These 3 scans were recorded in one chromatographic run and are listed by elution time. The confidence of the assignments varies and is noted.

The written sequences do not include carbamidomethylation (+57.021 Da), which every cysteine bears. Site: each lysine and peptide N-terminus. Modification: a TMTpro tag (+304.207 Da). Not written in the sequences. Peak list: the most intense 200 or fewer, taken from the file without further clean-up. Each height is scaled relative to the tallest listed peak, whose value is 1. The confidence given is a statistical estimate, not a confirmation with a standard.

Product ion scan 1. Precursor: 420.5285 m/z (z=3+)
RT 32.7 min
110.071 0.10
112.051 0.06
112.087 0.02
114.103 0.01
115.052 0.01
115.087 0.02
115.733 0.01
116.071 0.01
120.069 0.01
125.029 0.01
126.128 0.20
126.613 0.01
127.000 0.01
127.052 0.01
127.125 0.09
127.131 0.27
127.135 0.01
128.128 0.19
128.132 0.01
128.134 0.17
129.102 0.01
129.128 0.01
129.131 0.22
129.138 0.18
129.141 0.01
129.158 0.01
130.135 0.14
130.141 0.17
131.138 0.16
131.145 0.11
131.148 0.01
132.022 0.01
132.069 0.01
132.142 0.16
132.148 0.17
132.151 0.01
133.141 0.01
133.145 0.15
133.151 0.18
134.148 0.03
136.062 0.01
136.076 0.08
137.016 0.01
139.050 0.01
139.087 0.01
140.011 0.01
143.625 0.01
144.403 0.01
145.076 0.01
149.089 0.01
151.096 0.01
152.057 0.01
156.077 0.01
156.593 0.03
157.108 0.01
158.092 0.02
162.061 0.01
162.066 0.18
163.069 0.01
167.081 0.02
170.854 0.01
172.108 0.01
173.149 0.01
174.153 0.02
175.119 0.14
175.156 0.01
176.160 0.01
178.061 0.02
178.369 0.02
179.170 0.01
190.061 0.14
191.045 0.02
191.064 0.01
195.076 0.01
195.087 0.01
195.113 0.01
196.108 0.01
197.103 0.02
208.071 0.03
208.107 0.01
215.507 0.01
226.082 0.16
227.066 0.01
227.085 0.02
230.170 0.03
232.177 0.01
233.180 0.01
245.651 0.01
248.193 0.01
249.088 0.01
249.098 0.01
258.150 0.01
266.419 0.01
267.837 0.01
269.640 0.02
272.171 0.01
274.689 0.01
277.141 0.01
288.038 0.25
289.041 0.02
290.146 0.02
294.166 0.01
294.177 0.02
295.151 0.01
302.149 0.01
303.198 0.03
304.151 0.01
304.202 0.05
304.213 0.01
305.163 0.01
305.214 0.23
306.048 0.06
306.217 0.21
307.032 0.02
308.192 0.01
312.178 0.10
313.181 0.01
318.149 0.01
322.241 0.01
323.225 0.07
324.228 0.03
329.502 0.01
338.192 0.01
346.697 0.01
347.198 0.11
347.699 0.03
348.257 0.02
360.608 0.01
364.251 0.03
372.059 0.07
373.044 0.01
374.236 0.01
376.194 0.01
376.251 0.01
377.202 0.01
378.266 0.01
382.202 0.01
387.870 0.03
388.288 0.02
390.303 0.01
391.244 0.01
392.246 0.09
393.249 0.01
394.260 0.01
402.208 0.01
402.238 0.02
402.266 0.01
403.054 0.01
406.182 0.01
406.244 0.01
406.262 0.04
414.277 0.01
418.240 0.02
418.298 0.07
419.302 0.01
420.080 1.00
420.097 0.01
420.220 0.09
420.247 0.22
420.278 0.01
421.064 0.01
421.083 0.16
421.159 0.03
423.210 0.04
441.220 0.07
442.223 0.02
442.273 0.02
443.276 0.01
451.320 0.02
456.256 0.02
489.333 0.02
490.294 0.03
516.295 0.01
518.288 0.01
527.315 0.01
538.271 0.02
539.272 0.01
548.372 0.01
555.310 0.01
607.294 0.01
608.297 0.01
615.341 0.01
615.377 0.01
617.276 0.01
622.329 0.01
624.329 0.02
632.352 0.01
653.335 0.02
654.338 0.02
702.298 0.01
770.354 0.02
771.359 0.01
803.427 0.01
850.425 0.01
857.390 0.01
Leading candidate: SYS[Phospho]PEHR (very strong, 99%)
PTMs: phosphorylation on S3; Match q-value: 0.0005; Taxon: Mus musculus
Identified fragments: 127.131 is tag reporter | 305.214 is tag ion | 129.131 is tag reporter | 126.128 is tag reporter | 128.128 is tag reporter | 129.138 is tag reporter | 133.151 is tag reporter | 128.134 is tag reporter | 130.141 is tag reporter | 132.148 is tag reporter | 132.142 is tag reporter | 131.138 is tag reporter | 133.145 is tag reporter | 175.119 is y1 | 130.135 is tag reporter | 131.145 is tag reporter | 110.071 is Imm-H | 312.178 is y2 | 392.246 is b1 | 127.125 is tag reporter | 136.076 is Imm-Y | 441.220 is y3 | 423.210 is y3-H2O | 134.148 is tag reporter | 156.593 is y2^2 | 387.870 is prec-H3PO4^3 | 364.251 is a1 | 158.092 is y1-NH3 | 624.329 is b3-H3PO4 | 770.354 is y6-H3PO4 | 538.271 is y4 | 112.087 is Imm-R-NH3 | 269.640 is y4^2 | 442.223 is y3 M+1 | 555.310 is b2 | 127.135 is tag reporter | 294.166 is y2-H2O | 157.108 is y1-H2O | 129.128 is tag reporter | 527.315 is a2 | 313.181 is y2 M+1 | 771.359 is y6-H3PO4 M+1 | 393.249 is b1 M+1 | 133.141 is tag reporter | 295.151 is y2-NH3 | 128.132 is tag reporter | 607.294 is y5-H3PO4 | 129.141 is tag reporter | 539.272 is y4 M+1 | 304.151 is y5-H3PO4^2 | 131.148 is tag reporter | 850.425 is b5-H3PO4 | 132.151 is tag reporter

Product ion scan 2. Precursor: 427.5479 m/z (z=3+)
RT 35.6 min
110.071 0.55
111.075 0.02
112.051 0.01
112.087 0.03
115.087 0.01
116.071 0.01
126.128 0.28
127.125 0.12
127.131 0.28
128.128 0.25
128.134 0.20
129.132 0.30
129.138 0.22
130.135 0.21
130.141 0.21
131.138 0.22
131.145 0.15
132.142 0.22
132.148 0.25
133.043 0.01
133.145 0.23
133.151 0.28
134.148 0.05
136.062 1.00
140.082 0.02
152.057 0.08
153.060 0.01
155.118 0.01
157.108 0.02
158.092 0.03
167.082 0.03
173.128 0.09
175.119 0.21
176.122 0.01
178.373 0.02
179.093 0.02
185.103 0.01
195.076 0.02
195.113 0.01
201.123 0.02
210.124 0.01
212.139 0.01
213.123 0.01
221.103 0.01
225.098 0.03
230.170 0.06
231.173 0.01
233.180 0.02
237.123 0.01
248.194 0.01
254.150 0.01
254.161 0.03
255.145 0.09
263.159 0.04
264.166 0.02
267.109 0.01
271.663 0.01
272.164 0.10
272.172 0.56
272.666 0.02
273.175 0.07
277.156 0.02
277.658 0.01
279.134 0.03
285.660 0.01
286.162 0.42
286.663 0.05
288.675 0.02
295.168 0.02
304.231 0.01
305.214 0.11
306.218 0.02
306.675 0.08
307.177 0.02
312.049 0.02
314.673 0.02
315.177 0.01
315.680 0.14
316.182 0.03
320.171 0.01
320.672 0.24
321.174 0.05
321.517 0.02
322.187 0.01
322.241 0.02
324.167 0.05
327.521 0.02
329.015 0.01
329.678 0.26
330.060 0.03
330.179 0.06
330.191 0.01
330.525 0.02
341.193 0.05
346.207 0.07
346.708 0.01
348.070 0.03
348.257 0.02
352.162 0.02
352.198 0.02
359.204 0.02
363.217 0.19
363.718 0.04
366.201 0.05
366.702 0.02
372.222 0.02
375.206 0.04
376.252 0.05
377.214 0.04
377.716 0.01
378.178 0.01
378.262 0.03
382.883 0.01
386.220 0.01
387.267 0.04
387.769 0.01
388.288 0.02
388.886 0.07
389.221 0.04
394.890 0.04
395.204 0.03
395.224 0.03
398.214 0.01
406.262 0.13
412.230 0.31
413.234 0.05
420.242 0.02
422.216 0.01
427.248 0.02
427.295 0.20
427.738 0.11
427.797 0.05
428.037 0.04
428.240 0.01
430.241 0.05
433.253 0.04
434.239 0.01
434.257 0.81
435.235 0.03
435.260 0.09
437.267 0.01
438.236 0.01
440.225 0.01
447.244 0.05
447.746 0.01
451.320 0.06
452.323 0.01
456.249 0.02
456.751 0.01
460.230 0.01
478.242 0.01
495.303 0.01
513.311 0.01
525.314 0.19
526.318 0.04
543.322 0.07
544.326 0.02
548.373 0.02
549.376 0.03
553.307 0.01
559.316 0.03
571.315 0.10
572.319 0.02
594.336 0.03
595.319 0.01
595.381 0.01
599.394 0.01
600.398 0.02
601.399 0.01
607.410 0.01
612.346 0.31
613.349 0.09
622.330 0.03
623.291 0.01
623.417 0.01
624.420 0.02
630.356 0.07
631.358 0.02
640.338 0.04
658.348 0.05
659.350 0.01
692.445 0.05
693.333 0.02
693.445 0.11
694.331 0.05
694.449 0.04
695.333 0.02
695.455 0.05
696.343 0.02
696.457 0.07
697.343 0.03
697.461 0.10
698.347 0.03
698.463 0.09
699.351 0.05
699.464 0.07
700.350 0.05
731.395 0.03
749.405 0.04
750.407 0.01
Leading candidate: EHSLAS[Phospho]PR (strong, 90%) / EHS[Phospho]LASPR (very weak, 10%)
The fragments leave the site open.
PTMs: phosphorylation on S6; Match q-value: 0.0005
Identified fragments for the first candidate: 434.257 is b1 | 272.172 is y2 | 110.071 is Imm-H | 286.162 is b2^2 | 612.346 is y6-H3PO4 | 412.230 is y4-H3PO4 | 129.132 is tag reporter | 126.128 is tag reporter | 127.131 is tag reporter | 133.151 is tag reporter | 329.678 is b3^2 | 132.148 is tag reporter | 128.128 is tag reporter | 320.672 is b3-H2O^2 | 133.145 is tag reporter | 129.138 is tag reporter | 131.138 is tag reporter | 132.142 is tag reporter | 130.135 is tag reporter | 175.119 is y1 | 130.141 is tag reporter | 128.134 is tag reporter | 525.314 is y5-H3PO4 | 131.145 is tag reporter | 406.262 is a1 | 127.125 is tag reporter | 305.214 is tag ion | 571.315 is b2 | 435.260 is b1 M+1 | 613.349 is y6-H3PO4 M+1 | 173.128 is SL-CO internal | 255.145 is y2-NH3 | 306.675 is y6-H3PO4^2 | 543.322 is a2 | 630.356 is a3 | 273.175 is y2 M+1 | 330.179 is b3^2 M+1 | 286.663 is b2^2 M+1 | 413.234 is y4-H3PO4 M+1 | 321.174 is b3-H2O^2 M+1 | 134.148 is tag reporter | 658.348 is b3 | 341.193 is y3-H3PO4 | 263.159 is y5-H3PO4^2 | 394.890 is prec-H3PO4^3 | 749.405 is y7-H3PO4 | 526.318 is y5-H3PO4 M+1 | 377.214 is b4-H2O^2 | 375.206 is y7-H3PO4^2 | 640.338 is b3-H2O | 158.092 is y1-NH3 | 225.098 is HS internal | 112.087 is Imm-R-NH3 | 254.161 is y2-H2O | 395.224 is prec-H3PO4^3 M+1 | 277.156 is b2-H2O^2 | 111.075 is Imm-H M+1 | 456.249 is b6-H3PO4^2 | 201.123 is SL internal | 544.326 is a2 M+1 | 631.358 is a3 M+1 | 157.108 is y1-H2O | 307.177 is y6-H3PO4^2 M+1 | 306.218 is tag ion M+1 | 572.319 is b2 M+1 | 750.407 is y7-H3PO4 M+1 | 553.307 is b2-H2O | 377.716 is b4-H2O^2 M+1 | 386.220 is b4^2 | 176.122 is y1 M+1 | 277.658 is b2-H2O^2 M+1 | 659.350 is b3 M+1 | 456.751 is b6-H3PO4^2 M+1 | 623.291 is y5

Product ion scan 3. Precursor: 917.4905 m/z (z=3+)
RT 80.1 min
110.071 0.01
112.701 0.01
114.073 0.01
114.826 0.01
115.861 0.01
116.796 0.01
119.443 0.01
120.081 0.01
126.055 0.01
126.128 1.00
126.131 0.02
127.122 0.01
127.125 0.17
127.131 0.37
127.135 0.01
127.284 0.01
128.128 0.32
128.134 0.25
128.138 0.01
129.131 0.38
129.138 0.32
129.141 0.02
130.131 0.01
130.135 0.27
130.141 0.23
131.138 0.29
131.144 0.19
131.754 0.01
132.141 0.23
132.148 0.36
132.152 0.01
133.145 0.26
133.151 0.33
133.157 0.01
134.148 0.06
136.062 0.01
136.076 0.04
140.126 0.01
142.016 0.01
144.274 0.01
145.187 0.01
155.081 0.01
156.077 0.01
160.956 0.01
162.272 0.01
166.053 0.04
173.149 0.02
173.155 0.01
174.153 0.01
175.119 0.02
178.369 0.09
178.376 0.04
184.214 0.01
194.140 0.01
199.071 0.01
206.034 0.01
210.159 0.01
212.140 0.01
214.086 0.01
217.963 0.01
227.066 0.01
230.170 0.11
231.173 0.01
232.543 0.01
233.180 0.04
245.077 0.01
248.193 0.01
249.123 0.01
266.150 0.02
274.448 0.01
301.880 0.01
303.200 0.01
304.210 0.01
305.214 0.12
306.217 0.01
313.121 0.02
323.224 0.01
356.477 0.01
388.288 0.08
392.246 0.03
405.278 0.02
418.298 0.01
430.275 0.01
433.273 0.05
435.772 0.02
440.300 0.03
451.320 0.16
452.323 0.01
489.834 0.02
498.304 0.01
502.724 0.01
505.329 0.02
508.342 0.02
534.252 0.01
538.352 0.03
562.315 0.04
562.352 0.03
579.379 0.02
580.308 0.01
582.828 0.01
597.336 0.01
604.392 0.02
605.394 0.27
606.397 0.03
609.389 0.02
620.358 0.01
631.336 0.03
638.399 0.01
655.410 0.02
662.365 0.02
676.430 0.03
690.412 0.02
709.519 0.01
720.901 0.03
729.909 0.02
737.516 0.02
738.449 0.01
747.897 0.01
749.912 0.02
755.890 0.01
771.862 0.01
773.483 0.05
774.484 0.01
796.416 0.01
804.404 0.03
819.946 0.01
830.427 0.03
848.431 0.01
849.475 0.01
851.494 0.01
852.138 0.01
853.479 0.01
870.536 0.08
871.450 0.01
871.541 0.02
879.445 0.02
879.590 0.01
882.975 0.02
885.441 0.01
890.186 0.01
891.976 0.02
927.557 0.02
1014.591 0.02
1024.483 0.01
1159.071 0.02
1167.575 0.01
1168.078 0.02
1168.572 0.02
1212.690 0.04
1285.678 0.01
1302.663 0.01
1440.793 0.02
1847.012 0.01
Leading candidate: QESFT[Phospho]KEPTSGPPAPGK (moderate, 75%) / QES[Phospho]FTKEPTSGPPAPGK (very weak, 25%)
The fragments leave the site open.
Taxon: Mus musculus
Identified fragments for the first candidate: 126.128 is tag reporter | 129.131 is tag reporter | 127.131 is tag reporter | 132.148 is tag reporter | 133.151 is tag reporter | 128.128 is tag reporter | 129.138 is tag reporter | 131.138 is tag reporter | 130.135 is tag reporter | 605.394 is y3 | 133.145 is tag reporter | 128.134 is tag reporter | 132.141 is tag reporter | 130.141 is tag reporter | 131.144 is tag reporter | 127.125 is tag reporter | 451.320 is y1 | 305.214 is tag ion | 870.536 is y6 | 134.148 is tag reporter | 433.273 is b1 | 773.483 is y5 | 1212.690 is y10 | 562.315 is b2 | 606.397 is y3 M+1 | 631.336 is b3-H2O | 720.901 is b7-H3PO4^2 | 676.430 is y4 | 927.557 is y7 | 435.772 is y6^2 | 266.150 is PPA internal | 1014.591 is y8 | 129.141 is tag reporter | 508.342 is y2 | 1440.793 is b7-H3PO4 | 662.365 is y11-H2O^2 | 126.131 is tag reporter | 879.445 is b5-H3PO4 | 405.278 is a1 | 891.976 is b11-H3PO4^2 | 871.541 is y6 M+1 | 132.152 is tag reporter | 127.135 is tag reporter | 130.131 is tag reporter | 127.122 is tag reporter | 819.946 is b9-H3PO4^2 | 774.484 is y5 M+1 | 796.416 is b4 | 128.138 is tag reporter | 452.323 is y1 M+1 | 120.081 is Imm-F | 303.200 is y3^2 | 306.217 is tag ion M+1 | 133.157 is tag reporter

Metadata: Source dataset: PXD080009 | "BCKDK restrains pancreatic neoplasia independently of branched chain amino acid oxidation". The biological source of the sample is Mus musculus. The sample: material: pancreas tissue; extract: phosphopeptide enrichment (Fe-NTA). Protease for the digest: trypsin. Spectra from Orbitrap Fusion Lumos, fragmentation method HCD.